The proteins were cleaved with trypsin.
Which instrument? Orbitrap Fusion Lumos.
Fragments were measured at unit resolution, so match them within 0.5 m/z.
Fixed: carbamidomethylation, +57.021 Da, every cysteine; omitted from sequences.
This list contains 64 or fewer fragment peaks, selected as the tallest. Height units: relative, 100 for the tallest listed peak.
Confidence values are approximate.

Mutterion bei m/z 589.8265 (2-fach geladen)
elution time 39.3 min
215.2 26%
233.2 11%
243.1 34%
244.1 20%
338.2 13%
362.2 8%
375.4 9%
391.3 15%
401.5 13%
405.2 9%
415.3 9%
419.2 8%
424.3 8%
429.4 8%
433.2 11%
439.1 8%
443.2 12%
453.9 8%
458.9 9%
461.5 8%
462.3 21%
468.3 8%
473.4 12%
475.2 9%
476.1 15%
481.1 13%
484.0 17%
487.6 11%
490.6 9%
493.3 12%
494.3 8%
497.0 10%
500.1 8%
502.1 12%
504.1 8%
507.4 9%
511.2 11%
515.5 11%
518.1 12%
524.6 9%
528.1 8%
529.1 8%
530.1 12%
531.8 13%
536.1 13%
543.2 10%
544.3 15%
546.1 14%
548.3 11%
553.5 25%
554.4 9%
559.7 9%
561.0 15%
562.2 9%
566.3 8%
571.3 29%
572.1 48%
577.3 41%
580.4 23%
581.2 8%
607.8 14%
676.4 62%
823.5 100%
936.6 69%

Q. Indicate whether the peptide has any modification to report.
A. No, none.

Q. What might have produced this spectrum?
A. ELLFVDAFPK (99%)

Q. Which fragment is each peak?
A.
215.2,a2
243.1,b2
244.1,y2
338.2,b3-H2O
391.3,y3
462.3,y4
577.3,y5
676.4,y6
823.5,y7
936.6,y8

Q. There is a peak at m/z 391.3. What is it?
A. The peak at m/z 391.3 is the ion y3, which here means the last 3 residues (FPK), charge 1+.

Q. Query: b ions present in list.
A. b2.

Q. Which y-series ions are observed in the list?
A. y2, y3, y4, y5, y6, y7 and y8.